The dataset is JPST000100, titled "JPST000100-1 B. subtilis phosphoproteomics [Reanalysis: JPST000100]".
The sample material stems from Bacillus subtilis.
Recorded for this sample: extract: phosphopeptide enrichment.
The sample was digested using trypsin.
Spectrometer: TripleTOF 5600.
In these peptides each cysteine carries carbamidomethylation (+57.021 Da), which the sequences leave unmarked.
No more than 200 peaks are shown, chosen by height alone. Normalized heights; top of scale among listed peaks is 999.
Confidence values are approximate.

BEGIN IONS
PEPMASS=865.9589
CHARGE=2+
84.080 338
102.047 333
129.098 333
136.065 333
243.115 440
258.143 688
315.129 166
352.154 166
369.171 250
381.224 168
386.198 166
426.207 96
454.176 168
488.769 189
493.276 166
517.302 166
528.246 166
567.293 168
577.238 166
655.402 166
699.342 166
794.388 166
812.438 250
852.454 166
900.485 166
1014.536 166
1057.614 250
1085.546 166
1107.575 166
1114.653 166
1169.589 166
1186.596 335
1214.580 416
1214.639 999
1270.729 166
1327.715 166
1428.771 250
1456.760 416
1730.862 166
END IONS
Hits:
1. ANEIRDLTTAEIEQK	probable
Elemental formula: C72H123N21O28
Error: +10.7 ppm
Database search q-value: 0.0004
From protein: Large ribosomal subunit protein uL29 (rpmC, P12873)
Interpreted peaks: 84.080 is imm K-NH3, 258.143 is y2-NH3, 315.129 is b3, 386.198 is y3-H2O, 517.302 is y4, 567.293 is b5-NH3, 699.342 is b6, 812.438 is b7, 1014.536 is b9, 1085.546 is b10, 1214.580 is b11